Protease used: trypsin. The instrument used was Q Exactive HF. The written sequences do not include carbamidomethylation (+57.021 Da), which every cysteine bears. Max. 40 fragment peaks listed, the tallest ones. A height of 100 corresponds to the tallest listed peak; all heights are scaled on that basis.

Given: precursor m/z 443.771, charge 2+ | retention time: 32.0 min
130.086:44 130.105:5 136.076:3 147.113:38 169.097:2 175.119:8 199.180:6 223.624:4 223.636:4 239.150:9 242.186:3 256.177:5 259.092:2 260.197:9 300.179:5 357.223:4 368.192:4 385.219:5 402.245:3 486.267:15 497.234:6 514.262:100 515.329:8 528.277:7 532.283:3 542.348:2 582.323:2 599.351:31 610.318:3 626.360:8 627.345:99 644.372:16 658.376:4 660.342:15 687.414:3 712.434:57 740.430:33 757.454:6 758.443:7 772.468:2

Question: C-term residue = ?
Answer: Lysine (K).

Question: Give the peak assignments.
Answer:
147.113	y1 +K
260.197	y2 +L
256.177	b2 +VR
385.219	b3 +E
514.262	b4 +E
627.345	b5 +I
740.430	b6 +L
130.086	y1-NH3
242.186	y2-H2O
239.150	b2-NH3
368.192	b3-NH3
497.234	b4-NH3
610.318	b5-NH3
357.223	a3
486.267	a4
599.351	a5
712.434	a6
259.092	internal EE
528.277	internal REEI

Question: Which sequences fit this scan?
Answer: VREEILK - 99%

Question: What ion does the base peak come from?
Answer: m/z 514.262 corresponds to b4, i.e. the first 4 residues (VREE), charge 1+.

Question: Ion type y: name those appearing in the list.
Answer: y1 and y2.

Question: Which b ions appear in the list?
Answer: b2, b3, b4, b5 and b6.